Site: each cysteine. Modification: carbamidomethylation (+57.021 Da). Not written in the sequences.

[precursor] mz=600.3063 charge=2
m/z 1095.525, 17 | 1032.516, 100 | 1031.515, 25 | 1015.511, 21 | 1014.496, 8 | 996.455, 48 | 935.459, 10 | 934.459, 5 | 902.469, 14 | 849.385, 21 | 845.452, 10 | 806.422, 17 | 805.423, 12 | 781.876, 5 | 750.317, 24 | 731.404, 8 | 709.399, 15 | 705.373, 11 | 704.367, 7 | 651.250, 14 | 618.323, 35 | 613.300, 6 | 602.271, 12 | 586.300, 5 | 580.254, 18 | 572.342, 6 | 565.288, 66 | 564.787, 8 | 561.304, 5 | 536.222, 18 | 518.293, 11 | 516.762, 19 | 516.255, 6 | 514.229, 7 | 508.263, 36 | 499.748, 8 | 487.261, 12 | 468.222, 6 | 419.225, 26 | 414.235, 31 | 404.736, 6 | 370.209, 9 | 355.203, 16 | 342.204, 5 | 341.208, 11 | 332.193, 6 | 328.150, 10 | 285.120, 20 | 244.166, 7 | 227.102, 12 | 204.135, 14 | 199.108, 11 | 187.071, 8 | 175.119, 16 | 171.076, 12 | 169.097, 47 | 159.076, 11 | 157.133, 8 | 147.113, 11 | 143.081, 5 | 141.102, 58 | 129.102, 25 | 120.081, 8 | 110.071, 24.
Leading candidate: APPETWVSQGK (prob. 0.99)
Matched intensity: 26% | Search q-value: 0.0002 | From protein: Thiosulfate sulfurtransferase (TST, P00586) | Measured neutral mass: 1198.598 Da | Order not shown by the fragments: none
What each peak is:
m/z 1095.525, 17 unknown | 1032.516, 100 unknown | 1031.515, 25 y(9) | 1015.511, 21 unknown | 1014.496, 8 y(9)-NH3 | 996.455, 48 unknown | 935.459, 10 unknown | 934.459, 5 y(8) | 902.469, 14 unknown | 849.385, 21 unknown | 845.452, 10 unknown | 806.422, 17 unknown | 805.423, 12 y(7) | 781.876, 5 unknown | 750.317, 24 unknown | 731.404, 8 unknown | 709.399, 15 unknown | 705.373, 11 unknown | 704.367, 7 y(6) | 651.250, 14 unknown | 618.323, 35 unknown | 613.300, 6 internal-PETWV | 602.271, 12 unknown | 586.300, 5 unknown | 580.254, 18 unknown | 572.342, 6 unknown | 565.288, 66 unknown | 564.787, 8 y(10)++ | 561.304, 5 unknown | 536.222, 18 unknown | 518.293, 11 y(5) | 516.762, 19 unknown | 516.255, 6 unknown | 514.229, 7 internal-PETW | 508.263, 36 unknown | 499.748, 8 unknown | 487.261, 12 unknown | 468.222, 6 unknown | 419.225, 26 y(4) | 414.235, 31 unknown | 404.736, 6 unknown | 370.209, 9 unknown | 355.203, 16 unknown | 342.204, 5 unknown | 341.208, 11 unknown | 332.193, 6 y(3) | 328.150, 10 internal-PET | 285.120, 20 unknown | 244.166, 7 unknown | 227.102, 12 unknown | 204.135, 14 y(2) | 199.108, 11 unknown | 187.071, 8 unknown | 175.119, 16 unknown | 171.076, 12 unknown | 169.097, 47 b(2) | 159.076, 11 unknown | 157.133, 8 unknown | 147.113, 11 y(1) | 143.081, 5 unknown | 141.102, 58 a(2) | 129.102, 25 y(1)-H2O | 120.081, 8 unknown | 110.071, 24 unknown.

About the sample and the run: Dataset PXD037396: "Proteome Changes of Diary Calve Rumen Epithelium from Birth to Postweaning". Origin (species): Bos taurus. Recorded for this sample: strain: Holstein; material: rumen epithelium. Digestion enzyme: trypsin. MS2 spectra: HCD, acquired on Q Exactive HF.